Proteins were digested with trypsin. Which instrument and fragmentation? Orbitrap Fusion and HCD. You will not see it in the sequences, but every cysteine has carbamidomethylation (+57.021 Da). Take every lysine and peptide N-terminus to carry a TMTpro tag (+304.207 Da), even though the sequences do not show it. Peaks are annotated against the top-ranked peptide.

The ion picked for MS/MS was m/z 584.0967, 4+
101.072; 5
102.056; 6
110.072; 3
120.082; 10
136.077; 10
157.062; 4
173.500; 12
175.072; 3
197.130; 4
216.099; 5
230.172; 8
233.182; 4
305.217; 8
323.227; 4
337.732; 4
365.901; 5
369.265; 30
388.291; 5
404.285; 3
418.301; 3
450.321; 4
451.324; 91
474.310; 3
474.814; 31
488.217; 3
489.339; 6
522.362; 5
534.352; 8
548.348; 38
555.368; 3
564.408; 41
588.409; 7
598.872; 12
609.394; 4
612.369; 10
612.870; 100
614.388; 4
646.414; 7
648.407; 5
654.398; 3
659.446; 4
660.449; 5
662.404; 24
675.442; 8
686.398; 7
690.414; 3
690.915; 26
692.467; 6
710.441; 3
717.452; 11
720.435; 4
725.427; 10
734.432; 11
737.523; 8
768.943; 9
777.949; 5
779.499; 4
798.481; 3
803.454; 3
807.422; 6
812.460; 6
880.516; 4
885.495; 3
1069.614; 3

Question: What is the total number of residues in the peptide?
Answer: The peptide is 13 residues long.

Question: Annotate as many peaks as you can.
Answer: [(101.072, "Imm-Q"), (102.056, "Imm-E"), (120.082, "Imm-F"), (157.062, "internal-SS-H2O"), (175.072, "internal-SS"), (216.099, "internal-SQ"), (305.217, "whole tag"), (369.265, "b1++"), (451.324, "y1"), (474.814, "b3++"), (488.217, "internal-PNFE"), (548.348, "b4++"), (564.408, "y2"), (612.870, "b5++"), (662.404, "b6++"), (675.442, "y3-NH3"), (690.915, "b7++"), (692.467, "y3"), (725.427, "b8-H2O++"), (734.432, "b8++"), (737.523, "b1"), (768.943, "b9-H2O++"), (777.949, "b9++"), (779.499, "y4"), (812.460, "b10-H2O++"), (885.495, "b11++")]

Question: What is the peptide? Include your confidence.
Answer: KPNFEVGSSSQLK
ID confidence: 0.99

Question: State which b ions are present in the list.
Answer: b1, b3, b4, b5, b6, b7, b8, b9 and b11.

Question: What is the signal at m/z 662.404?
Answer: The signal at m/z 662.404 is annotated b6++: the first 6 residues (KPNFEV), charge 2+.